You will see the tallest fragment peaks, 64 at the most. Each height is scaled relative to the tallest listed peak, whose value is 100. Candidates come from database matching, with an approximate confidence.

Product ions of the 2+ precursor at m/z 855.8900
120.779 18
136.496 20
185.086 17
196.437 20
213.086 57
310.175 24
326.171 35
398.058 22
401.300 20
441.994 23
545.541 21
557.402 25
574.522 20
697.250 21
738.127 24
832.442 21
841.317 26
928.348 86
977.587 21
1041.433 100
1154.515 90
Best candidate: GSSPDIILSGDDEDYK (90%)
PTMs: none; Elemental formula: C72H111N17O31; Calculated mass: 1709.7632 Da; Precursor mass error: +1.3 ppm; Taxon: Sparus aurata; Measured neutral mass: 1709.765 Da; Stretches of unproven order: G1-I6, G10-D14, Y15-K16
Ion assignments: 1041.433 = y9; 1154.515 = y10; 928.348 = y8; 213.086 = int PD; 326.171 = int PDI; 841.317 = y7; 310.175 = y2

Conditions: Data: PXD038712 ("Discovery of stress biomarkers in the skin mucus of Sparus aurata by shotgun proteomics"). The sample comes from Sparus aurata. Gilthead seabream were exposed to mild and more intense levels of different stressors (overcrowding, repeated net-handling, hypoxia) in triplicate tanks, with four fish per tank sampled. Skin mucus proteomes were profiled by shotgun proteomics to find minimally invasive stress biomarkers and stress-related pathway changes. Conditions of this sample: material: skin mucus; treatment: hypoxia. Digestion protease: trypsin. Tandem mass spectra were obtained on Q Exactive.